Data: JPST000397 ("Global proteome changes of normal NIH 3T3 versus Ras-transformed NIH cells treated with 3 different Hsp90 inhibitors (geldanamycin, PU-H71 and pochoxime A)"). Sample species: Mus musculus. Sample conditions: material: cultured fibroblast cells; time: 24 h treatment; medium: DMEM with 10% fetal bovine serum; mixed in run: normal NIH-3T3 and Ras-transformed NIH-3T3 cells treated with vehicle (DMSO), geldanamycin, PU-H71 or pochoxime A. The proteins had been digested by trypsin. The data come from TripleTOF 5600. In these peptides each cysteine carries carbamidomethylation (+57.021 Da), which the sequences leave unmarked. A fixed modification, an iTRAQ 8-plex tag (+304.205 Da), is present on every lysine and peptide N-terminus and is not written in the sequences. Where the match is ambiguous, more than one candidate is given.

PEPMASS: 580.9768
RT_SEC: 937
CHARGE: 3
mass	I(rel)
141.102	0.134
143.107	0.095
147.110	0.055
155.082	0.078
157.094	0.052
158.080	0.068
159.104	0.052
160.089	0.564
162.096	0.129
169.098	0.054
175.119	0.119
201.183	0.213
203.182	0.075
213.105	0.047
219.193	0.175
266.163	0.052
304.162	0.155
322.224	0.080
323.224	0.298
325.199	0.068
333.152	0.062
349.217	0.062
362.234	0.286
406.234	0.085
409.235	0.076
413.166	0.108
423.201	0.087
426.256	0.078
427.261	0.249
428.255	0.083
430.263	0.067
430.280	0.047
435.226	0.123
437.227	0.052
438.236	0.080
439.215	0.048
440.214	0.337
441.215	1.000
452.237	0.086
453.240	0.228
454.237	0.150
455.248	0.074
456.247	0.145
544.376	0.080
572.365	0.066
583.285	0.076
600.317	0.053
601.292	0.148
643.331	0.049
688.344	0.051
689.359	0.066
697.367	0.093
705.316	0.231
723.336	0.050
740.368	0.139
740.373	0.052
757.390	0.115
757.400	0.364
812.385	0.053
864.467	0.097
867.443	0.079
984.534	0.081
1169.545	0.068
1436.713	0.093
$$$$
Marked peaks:
- y1+, 175.119
- y2+, 304.162
- b1+, 362.234
- a3+, 544.376
- b3+, 572.365
- y6-NH3+, 740.368
- y6+, 757.400
- b7+, 984.534
- y10+, 1169.545
Best match: GPLPAEDPAREER
Conf.: 0.90
Modifications: only the fixed ones
Formula: C67[13C]7H121N22[15N]O25
Error: -1.3 ppm
Share of listed intensity explained: 16%
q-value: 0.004
From protein: Plectin (Plec, Q9QXS1)
Protein positions: 131-143
Stretches of unproven order: P2-L3, P4-D7, P8-E11